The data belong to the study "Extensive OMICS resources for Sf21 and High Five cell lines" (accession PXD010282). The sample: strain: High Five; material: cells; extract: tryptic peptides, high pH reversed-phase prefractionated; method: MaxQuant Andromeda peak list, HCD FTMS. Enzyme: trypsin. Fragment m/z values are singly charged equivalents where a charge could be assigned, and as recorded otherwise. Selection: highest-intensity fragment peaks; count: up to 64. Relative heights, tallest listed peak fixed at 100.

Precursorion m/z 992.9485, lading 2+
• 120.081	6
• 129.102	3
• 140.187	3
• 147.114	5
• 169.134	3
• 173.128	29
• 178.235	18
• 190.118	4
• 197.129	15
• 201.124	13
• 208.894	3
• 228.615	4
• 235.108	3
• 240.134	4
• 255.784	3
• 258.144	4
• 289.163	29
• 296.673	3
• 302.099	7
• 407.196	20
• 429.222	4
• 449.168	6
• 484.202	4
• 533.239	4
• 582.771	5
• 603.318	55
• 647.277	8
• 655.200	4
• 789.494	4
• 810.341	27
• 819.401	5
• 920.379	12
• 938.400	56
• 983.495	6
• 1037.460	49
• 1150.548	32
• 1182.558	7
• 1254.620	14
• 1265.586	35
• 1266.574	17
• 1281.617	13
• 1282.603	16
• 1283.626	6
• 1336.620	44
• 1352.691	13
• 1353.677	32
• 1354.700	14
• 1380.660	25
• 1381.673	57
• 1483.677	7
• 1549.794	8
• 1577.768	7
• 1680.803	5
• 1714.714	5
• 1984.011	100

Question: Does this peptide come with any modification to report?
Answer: No modification to report.

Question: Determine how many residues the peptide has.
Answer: Residues: 17.

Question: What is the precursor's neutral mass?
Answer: 1983.882 Da, the result of (m/z minus 1.00728) times 2.

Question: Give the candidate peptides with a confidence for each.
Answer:
* SIADDFADLVQYNEDNR, probability 0.99

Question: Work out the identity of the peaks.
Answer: [(120.081, "imm. F"), (173.128, "a2"), (201.124, "b2"), (289.163, "y2"), (302.099, "internal ADD"), (449.168, "internal ADDF"), (484.202, "b5-H2O"), (647.277, "y5"), (810.341, "y6"), (938.400, "y7"), (1037.460, "y8"), (1150.548, "y9"), (1265.586, "y10"), (1336.620, "y11"), (1483.677, "y12")]

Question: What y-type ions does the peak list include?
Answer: y2, y5, y6, y7, y8, y9, y10, y11 and y12.

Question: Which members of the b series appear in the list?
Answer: b2.